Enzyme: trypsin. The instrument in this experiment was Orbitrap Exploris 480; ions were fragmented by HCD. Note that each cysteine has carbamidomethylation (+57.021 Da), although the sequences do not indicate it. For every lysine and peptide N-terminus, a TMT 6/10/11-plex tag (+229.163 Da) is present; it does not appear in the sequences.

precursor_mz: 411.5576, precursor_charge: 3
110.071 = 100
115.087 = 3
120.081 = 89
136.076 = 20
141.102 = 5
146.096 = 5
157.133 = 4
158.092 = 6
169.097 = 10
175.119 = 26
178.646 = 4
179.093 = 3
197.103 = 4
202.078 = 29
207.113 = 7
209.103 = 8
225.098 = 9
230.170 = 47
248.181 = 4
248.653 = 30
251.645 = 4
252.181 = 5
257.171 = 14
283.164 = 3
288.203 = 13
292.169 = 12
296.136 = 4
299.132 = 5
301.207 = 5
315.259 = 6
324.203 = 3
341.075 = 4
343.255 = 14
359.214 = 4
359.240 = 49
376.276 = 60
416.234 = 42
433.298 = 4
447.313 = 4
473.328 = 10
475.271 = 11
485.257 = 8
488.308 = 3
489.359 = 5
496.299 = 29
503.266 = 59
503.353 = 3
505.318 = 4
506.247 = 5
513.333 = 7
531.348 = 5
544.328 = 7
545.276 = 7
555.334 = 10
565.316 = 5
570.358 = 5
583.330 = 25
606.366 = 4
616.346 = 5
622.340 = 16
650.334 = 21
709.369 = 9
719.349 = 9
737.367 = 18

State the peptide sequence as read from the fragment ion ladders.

The precursor has m/z 411.5576 and charge 3+, which gives a neutral mass of 1231.651 Da.

Reading from the C-terminal end, the y series starts at water plus a proton (19.018):
y1 175.119: +156.101 = R
y2 288.203: +113.084 = L/I
y3 359.240: +71.037 = A
y4 496.299: +137.059 = H
y5 583.330: +87.031 = S
Delta (MH+ - last y): 649.33 = an unread stretch

From the N-terminus, the b series, with one proton (1.007) as its origin:
b1 301.207: +300.200 = A with the terminal +229.16
b2 416.234: +115.027 = D
b3 503.266: +87.032 = S
b4 650.334: +147.068 = F
b5 737.367: +87.033 = S

The peptide in the match is ADSFSHALR, at 1231.651 Da by calculation. The ladders do not distinguish L from I.

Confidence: 0.99
Matched peaks:
| m/z | ion |
|---|---|
| 110.071 | immonium H |
| 120.081 | immonium F |
| 503.266 | b3 |
| 359.240 | y3 |
| 230.170 | tag ion |
| 416.234 | b2 |
| 248.653 | y4++ |
| 496.299 | y4 |
| 175.119 | y1 |
| 583.330 | y5 |
| 650.334 | b4 |
| 737.367 | b5 |
| 622.340 | a4 |
| 288.203 | y2 |
| 292.169 | y5++ |
| 475.271 | a3 |
| 709.369 | a5 |
| 719.349 | b5-H2O |
| 225.098 | internal SH |
| 209.103 | internal HA |
| 485.257 | b3-H2O |
| 158.092 | y1-NH3 |
| 301.207 | b1 |
| 565.316 | y5-H2O |
| 296.136 | internal SHA |
| 197.103 | internal SH-CO |
| 283.164 | y5-H2O++ |